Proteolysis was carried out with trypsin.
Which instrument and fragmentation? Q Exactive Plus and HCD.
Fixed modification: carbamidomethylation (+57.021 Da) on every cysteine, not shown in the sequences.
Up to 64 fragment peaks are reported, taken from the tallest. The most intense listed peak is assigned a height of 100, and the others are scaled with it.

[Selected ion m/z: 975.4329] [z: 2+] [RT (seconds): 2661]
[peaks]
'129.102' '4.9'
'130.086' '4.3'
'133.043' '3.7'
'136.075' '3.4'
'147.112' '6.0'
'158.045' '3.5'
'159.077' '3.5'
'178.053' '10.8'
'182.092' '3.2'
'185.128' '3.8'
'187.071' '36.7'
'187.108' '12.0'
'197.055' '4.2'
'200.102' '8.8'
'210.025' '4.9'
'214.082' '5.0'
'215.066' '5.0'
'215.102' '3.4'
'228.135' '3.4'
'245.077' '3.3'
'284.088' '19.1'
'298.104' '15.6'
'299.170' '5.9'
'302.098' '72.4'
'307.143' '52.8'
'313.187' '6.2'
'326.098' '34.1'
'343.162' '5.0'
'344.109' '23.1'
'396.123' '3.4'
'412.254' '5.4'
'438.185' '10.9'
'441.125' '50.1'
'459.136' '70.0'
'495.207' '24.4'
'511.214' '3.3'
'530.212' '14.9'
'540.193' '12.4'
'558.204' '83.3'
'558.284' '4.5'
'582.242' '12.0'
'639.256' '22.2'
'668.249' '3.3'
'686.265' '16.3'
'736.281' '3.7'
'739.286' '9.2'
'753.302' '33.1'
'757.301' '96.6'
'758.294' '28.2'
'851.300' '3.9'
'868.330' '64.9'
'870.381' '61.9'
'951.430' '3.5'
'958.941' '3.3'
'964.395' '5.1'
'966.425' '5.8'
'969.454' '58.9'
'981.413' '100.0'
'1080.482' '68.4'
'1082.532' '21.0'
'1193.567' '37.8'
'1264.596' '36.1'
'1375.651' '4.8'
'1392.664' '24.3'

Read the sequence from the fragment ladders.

With m/z 975.4329 and charge 2+, the precursor has a neutral mass of 1948.851 Da.

y-ion ladder, read starting at the C-terminus, from H2O plus a proton (19.018):
y1 147.112: +128.094 = K
y2 307.143: +160.031 = C(+57.02)
y3 438.185: +131.042 = M
y4 495.207: +57.022 = G
y5 582.242: +87.035 = S
y6 639.256: +57.014 = G
y7 753.302: +114.046 = N
y8 868.330: +115.028 = D
y9 981.413: +113.083 = L/I
y10 1080.482: +99.069 = V
y11 1193.567: +113.085 = L/I
y12 1264.596: +71.029 = A
y13 1392.664: +128.068 = Q
Remaining mass between the last y ion and MH+: 557.19 = a gap (residues unknown)

From a start of one proton (1.007), the b ions read from the N-terminal end:
b1 158.045: +157.038 = D with the terminal +42.01
b2 215.066: +57.021 = G
b3 344.109: +129.043 = E
b4 459.136: +115.027 = D
b5 558.204: +99.068 = V
b6 686.265: +128.061 = Q
b7 757.301: +71.036 = A
b8 870.381: +113.080 = L/I
b9 969.454: +99.073 = V
b10 1082.532: +113.078 = L/I

The match is the peptide [Acetyl]-DGEDVQALVIDNGSGMCK. Its calculated mass is 1948.851 Da. The masses do not tell L from I, so that choice is not read from the ladders.

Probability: 0.99
Ions assigned: y_1-H2O (129.10) | y_1-NH3 (130.09) | immonium C(cam) (133.04) | y_1 (147.11) | b_1 (158.05) | AL internal (185.13) | a_2 (187.07) | DV-CO internal (187.11) | b_2-H2O (197.06) | QA internal (200.10) | b_2 (215.07) | DV internal (215.10) | VQ internal (228.14) | ED internal (245.08) | GED-H2O internal (284.09) | VQA internal (299.17) | GED internal (302.10) | y_2 (307.14) | QAL internal (313.19) | b_3-H2O (326.10) | DVQ internal (343.16) | b_3 (344.11) | VQAL internal (412.25) | y_3 (438.19) | b_4-H2O (441.13) | b_4 (459.14) | y_4 (495.21) | a_5 (530.21) | b_5-H2O (540.19) | b_5 (558.20) | y_5 (582.24) | y_6 (639.26) | b_6-H2O (668.25) | b_6 (686.27) | y_7-NH3 (736.28) | b_7-H2O (739.29) | y_7 (753.30) | b_7 (757.30) | y_8-NH3 (851.30) | y_8 (868.33) | b_8 (870.38) | b_9-H2O (951.43) | y_9-NH3 (964.40) | precursor-H2O^2 (966.43) | b_9 (969.45) | y_9 (981.41) | y_10 (1080.48) | b_10 (1082.53) | y_11 (1193.57) | y_12 (1264.60) | y_13-NH3 (1375.65) | y_13 (1392.66)